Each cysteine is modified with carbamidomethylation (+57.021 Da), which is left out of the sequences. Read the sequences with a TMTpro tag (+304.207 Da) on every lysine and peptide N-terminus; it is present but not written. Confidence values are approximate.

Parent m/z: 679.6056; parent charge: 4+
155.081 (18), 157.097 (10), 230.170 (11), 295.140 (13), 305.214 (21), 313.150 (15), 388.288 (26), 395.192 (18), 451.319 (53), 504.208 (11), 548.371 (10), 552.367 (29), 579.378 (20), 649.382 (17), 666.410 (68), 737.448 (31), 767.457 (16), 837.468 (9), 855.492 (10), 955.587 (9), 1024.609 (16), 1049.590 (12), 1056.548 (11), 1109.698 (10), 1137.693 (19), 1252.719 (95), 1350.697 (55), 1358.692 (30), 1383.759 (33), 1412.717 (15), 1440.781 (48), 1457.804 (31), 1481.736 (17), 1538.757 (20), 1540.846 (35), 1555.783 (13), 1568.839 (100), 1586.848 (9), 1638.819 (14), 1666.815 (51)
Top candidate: KSMS[+79.9663]LDMGQPSQANTK, 0.95
Mods: phosphorylation on S4; Elemental formula: C93[13C]21H195N24[15N]6O38PS2; Monoisotopic mass: 2714.3954 Da; Mass error: -0.8 ppm; Share of listed intensity explained: 70%; Bonds covered: 9 of 15; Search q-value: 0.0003; From protein: Neurofibromin (Nf1, P97526); Organism: Rattus norvegicus; Measured neutral mass: 2714.393 Da
Matched peaks: 295.140 = internal QPS-18, 305.214 = intact tag, 313.150 = internal QPS, 451.319 = y(1), 552.367 = y(2), 649.382 = y(3)-17, 666.410 = y(3), 737.448 = y(4), 955.587 = b(3), 1024.609 = b(4)-98, 1049.590 = y(7), 1137.693 = b(5)-98, 1252.719 = b(6)-98, 1350.697 = b(6), 1383.759 = b(7)-98, 1440.781 = b(8)-98, 1481.736 = b(7), 1538.757 = b(8), 1568.839 = b(9)-98, 1638.819 = a(9), 1666.815 = b(9)

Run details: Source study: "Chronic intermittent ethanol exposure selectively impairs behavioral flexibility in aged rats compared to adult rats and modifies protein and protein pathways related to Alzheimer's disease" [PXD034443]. The sample material stems from Rattus norvegicus. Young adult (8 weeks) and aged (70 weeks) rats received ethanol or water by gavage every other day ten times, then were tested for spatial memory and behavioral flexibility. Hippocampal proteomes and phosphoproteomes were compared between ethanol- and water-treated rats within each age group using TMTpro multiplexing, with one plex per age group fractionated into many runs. The sample: material: hippocampus; time: aged (70 weeks old at start); extract: phosphopeptide enrichment; tmt mix: ethanol gavage and water gavage rats; fraction: 5. Enzyme: trypsin. Instrument used: Q Exactive HF.